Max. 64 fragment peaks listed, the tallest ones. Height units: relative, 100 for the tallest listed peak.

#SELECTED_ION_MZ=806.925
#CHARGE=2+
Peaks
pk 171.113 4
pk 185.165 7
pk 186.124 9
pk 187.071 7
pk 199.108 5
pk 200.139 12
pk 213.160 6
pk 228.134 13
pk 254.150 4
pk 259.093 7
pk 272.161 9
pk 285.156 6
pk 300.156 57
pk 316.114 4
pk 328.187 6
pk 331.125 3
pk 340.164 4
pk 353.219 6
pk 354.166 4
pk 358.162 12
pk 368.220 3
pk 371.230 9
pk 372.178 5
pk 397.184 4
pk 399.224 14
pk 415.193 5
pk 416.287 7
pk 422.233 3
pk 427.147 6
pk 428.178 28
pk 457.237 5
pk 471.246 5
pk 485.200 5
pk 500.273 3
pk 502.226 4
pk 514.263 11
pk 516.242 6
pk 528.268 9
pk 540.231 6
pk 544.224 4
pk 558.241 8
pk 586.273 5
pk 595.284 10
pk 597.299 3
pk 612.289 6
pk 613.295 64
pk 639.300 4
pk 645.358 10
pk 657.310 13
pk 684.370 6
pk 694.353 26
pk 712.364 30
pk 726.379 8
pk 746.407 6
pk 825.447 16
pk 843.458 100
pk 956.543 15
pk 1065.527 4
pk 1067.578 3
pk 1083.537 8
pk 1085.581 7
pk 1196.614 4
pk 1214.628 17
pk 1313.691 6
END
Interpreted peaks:
171.113	int PT-CO
186.124	int GK
187.071	b(2)
199.108	int PT
213.160	y(2)-H2O
259.093	int EE
272.161	a(3)
300.156	b(3)
328.187	int DLV
331.125	int TGGD
354.166	int EEI-H2O
358.162	int VEE
371.230	a(4)
372.178	int EEI
399.224	b(4)
416.287	y(4)
422.233	y(9)++
428.178	int PTGGD
471.246	int LVEE
485.200	int PTGGDG
500.273	a(5)
528.268	b(5)
639.300	b(6)-H2O
645.358	y(7)
657.310	b(6)
746.407	y(8)
825.447	y(9)-H2O
843.458	y(9)
956.543	y(10)
1067.578	y(11)-H2O
1085.581	y(11)
1196.614	y(12)-H2O
1214.628	y(12)
1313.691	y(13)
Proposed peptides: {"ADLVEEIPTGGDGKVI": "99%"}
Modified residues: none; Calculated mass: 1611.8356 Da; Intensity explained: 59%; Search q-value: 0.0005; From protein: T-complex protein 1 subunit delta (cct-4, P47208); Location: 359-374

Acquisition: Species sampled: Caenorhabditis elegans. The sample: strain: syp-4::ha(ie29); gfp::cosa-1(meIs8); genotype: HA-tagged SYP-4, GFP-tagged COSA-1; material: meiotic nuclei from germline; time: young adult (48 hours after L1); medium: peptone-enriched nematode growth medium with E. coli OP50; treatment: bait: anti-HA antibody (SYP-4::HA); extract: anti-HA immunoprecipitation, in-gel digestion. Peptides were generated by digestion with chymotrypsin.